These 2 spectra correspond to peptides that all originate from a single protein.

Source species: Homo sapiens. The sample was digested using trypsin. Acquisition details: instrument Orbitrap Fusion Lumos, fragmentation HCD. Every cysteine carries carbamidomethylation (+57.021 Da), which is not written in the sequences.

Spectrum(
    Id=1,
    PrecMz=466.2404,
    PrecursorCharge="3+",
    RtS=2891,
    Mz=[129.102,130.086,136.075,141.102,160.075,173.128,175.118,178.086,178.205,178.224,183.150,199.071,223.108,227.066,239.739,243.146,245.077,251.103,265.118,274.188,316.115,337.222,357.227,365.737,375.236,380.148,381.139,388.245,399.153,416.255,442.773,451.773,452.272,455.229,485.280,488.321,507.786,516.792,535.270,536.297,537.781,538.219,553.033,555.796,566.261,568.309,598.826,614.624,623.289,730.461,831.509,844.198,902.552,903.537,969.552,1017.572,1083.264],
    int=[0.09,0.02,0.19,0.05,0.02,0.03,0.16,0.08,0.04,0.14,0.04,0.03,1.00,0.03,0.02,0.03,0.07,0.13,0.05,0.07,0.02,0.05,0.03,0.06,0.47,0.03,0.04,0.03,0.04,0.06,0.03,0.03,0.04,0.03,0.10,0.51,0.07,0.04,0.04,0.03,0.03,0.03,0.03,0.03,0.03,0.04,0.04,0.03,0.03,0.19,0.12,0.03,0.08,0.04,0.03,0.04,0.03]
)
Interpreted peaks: {"y1": 175.118, "y2": 274.188, "y3": 375.236, "y4": 488.321, "y5": 730.461, "y5++": 365.737, "y6": 831.509, "y6++": 416.255, "y7": 902.552, "y7++": 451.773, "y8": 1017.572, "b2": 251.103, "b3": 380.148, "y3-H2O": 357.227, "y7-H2O++": 442.773, "a2": 223.108, "int(ED-H2O)": 227.066, "int(ED)": 245.077, "int(EDA)": 316.115, "immonium Y": 136.075}
Top hit: SYEDATK[GG]ITVR
Confidence: 99%

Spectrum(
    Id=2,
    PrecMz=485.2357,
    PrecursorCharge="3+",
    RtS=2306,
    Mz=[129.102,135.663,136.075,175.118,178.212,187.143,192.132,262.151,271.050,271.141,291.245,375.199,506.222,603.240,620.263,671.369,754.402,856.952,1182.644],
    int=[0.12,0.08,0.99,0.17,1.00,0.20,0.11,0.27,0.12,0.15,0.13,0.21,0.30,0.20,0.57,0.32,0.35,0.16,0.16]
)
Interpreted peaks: {"y1": 175.118, "y2": 262.151, "y4": 506.222, "y5": 620.263, "b5": 671.369, "y5-NH3": 603.240, "immonium Y": 136.075}
Top hit: VK[GG]VETYNDESR
Confidence: 99%

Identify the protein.
Replication protein A 70 kDa DNA-binding subunit (RPA1, P27694).

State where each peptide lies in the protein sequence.
SYEDATKITVR (325-335), VKVETYNDESR (576-586).

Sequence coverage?
4%, that is 22 of 616 residues.